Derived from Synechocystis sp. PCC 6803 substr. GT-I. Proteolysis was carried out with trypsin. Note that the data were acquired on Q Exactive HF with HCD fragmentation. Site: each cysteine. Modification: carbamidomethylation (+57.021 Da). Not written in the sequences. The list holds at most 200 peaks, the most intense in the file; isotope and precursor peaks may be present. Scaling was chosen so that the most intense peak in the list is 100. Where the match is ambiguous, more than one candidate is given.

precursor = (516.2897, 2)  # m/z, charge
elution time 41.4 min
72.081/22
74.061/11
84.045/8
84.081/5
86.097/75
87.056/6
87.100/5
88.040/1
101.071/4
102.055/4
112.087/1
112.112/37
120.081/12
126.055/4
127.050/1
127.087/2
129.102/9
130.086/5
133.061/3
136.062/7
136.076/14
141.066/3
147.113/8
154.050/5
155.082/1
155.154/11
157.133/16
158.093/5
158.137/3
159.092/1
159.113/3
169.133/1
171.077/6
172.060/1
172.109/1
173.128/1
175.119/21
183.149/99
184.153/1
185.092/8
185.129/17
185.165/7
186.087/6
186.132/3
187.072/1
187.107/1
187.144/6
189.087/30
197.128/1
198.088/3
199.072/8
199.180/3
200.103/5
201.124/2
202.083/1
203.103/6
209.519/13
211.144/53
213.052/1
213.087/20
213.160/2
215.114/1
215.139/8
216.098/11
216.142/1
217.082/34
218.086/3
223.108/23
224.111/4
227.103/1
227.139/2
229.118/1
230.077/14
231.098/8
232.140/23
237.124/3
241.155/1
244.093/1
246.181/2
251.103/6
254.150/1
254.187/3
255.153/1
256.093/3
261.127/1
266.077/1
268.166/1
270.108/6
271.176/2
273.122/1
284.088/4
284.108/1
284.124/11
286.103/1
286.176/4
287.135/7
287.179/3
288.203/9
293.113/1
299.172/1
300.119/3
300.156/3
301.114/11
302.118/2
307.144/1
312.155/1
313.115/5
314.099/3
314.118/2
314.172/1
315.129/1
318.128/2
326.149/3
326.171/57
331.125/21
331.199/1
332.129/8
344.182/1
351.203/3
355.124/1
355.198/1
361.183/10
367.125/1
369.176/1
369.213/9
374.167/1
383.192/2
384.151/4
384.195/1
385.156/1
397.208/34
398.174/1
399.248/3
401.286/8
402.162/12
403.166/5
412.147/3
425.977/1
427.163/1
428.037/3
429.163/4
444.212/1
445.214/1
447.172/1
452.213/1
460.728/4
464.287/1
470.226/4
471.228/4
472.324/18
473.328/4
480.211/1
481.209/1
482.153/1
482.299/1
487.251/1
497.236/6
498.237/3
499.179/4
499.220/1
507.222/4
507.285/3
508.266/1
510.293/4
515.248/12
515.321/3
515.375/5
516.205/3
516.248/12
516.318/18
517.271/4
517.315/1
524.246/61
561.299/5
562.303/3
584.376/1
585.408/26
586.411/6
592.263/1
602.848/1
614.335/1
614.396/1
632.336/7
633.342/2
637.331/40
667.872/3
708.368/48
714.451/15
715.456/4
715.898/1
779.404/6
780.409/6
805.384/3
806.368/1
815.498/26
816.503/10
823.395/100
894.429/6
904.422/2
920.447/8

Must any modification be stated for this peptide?
No, none.

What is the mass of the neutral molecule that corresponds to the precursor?
1030.565 Da, obtained as 2 × (m/z − 1.00728).

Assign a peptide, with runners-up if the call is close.
SETELALLR, 99%

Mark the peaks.
mz,ion
175.12,y1
288.20,y2
401.29,y3
472.32,y4
585.41,y5
714.45,y6
815.50,y7
217.08,b2
318.13,b3
447.17,b4
158.09,y1-NH3
271.18,y2-NH3
399.25,y7-H2O²⁺
199.07,b2-H2O
300.12,b3-H2O
429.16,b4-H2O
189.09,a2
507.29,prec-H2O²⁺
314.17,internal ELA
326.17,internal TEL-H2O
344.18,internal TEL
74.06,imm. T
84.05,imm. E-H2O
86.10,imm. L/I
102.06,imm. E
112.09,imm. R-NH3
87.10,imm. L/I M+1
218.09,b2 M+1
473.33,y4 M+1
586.41,y5 M+1
715.46,y6 M+1
816.50,y7 M+1